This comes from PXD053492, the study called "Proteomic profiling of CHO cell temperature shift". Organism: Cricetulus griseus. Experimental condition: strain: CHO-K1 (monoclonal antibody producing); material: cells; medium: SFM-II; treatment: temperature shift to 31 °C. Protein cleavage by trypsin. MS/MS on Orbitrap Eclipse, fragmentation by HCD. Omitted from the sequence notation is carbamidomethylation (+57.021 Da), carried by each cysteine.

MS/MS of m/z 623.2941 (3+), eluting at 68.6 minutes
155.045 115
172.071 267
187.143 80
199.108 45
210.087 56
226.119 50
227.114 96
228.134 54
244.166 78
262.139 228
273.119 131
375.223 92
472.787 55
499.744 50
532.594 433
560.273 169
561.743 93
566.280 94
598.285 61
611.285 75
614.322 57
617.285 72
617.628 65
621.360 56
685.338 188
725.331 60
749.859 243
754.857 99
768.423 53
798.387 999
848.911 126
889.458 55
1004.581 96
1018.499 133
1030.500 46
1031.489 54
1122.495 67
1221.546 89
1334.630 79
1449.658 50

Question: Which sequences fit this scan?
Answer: GNTPESNRDEFFVIDK 99%

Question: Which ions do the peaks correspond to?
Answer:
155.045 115 b2-NH3
172.071 267 b2
187.143 80 none
199.108 45 internal TP
210.087 56 none
226.119 50 none
227.114 96 none
228.134 54 none
244.166 78 none
262.139 228 y2
273.119 131 b3
375.223 92 y3
472.787 55 none
499.744 50 none
532.594 433 y13^3+
560.273 169 none
561.743 93 none
566.280 94 y14^3+
598.285 61 none
611.285 75 none
614.322 57 none
617.285 72 none
617.628 65 precursor-NH3^3+
621.360 56 y5
685.338 188 y11^2+
725.331 60 none
749.859 243 y12^2+
754.857 99 none
768.423 53 y6
798.387 999 y13^2+
848.911 126 y14^2+
889.458 55 none
1004.581 96 none
1018.499 133 none
1030.500 46 none
1031.489 54 none
1122.495 67 none
1221.546 89 none
1334.630 79 none
1449.658 50 none